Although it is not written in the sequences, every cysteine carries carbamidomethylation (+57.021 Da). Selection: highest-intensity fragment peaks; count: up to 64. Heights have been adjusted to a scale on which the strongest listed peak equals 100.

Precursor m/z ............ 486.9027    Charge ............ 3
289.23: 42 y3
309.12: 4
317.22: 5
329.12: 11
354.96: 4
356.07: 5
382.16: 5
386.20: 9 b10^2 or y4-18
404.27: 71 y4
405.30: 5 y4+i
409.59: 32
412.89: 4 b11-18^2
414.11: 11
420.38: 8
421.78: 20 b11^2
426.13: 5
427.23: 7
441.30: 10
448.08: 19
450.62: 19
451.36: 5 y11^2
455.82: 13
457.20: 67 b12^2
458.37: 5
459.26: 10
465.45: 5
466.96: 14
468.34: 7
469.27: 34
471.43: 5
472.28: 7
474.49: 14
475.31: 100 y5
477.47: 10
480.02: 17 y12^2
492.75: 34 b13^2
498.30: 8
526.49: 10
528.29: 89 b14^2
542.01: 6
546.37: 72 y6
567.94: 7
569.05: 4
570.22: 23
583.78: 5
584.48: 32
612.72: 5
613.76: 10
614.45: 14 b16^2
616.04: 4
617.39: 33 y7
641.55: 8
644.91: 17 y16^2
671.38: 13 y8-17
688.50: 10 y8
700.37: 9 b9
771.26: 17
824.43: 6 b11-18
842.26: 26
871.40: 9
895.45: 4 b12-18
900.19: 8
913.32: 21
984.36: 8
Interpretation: GLGGESGAAAAAAADGGR
Probability correct: 80%
Runners-up: LGGGSDAAAAAAAADGGR [15%]
Observed mass: 1457.686 Da

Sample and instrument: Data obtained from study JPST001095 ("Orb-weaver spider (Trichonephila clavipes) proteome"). Sample source (organism): Trichonephila clavipes. Conditions of this sample: material: dragline silk. The proteins had been digested by trypsin. Data acquired on LTQ Orbitrap. Low-resolution MS/MS; allow 0.5 m/z on fragment masses.